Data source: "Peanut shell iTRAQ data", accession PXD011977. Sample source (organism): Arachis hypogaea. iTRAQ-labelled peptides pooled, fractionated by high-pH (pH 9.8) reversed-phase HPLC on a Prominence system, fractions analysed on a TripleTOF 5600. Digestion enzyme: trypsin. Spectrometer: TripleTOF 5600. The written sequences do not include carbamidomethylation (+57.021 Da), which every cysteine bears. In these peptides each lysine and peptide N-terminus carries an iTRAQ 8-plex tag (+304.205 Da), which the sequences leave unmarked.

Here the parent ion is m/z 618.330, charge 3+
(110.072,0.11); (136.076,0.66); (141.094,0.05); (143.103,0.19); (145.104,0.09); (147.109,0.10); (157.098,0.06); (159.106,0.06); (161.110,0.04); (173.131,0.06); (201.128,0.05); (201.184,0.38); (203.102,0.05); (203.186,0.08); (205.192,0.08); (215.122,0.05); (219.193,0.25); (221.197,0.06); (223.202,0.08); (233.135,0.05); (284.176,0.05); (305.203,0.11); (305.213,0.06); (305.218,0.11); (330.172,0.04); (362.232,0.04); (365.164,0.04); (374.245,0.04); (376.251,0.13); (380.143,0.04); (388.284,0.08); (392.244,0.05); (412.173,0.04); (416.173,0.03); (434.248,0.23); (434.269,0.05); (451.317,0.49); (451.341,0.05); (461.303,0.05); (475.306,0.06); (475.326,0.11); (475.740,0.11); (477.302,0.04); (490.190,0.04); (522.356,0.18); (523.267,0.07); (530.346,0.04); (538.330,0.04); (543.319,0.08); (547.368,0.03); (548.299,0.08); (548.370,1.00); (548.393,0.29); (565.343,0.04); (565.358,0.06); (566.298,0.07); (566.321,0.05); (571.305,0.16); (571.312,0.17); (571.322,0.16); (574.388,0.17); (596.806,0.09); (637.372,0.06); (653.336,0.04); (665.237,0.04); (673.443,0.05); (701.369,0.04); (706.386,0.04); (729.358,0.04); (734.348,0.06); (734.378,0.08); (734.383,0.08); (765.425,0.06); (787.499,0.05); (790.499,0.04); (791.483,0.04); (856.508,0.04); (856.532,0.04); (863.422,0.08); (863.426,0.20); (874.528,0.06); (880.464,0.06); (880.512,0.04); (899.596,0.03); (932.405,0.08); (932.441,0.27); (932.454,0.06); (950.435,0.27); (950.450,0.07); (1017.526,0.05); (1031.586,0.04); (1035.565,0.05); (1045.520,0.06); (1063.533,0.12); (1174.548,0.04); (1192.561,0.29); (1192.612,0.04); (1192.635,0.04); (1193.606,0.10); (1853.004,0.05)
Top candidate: EHYESIEIPK (confidence 99%)
Chemical formula: C70[13C]14H133N19[15N]2O25
Monoisotopic mass: 1852.0192 Da
Cleavages seen: 9 of 9
Source protein: ATP synthase subunit d, mitochondrial (Ahy_A09g041504, A0A444XT34)
Protein positions: 81-90
Taxon: Arachis hypogaea
Measured neutral mass: 1851.968 Da
Residues whose order the peaks leave open: none
Annotated peaks: 451.317 (y1 +K); 548.370 (y2 +P); 790.499 (y4 +EI); 434.248 (b1 +E); 571.312 (b2 +H); 734.378 (b3 +Y); 863.422 (b4 +E); 950.450 (b5 +S); 1063.533 (b6 +I); 1192.561 (b7 +E); 653.336 (b8(2+) +I); 932.441 (b5-18); 1045.520 (b6-18); 523.267 (b6-18(2+)); 1174.548 (b7-18); 543.319 (a2); 706.386 (a3); 380.143 (int(YES)); 110.072 (immonium H); 136.076 (immonium Y); 305.213 (whole tag)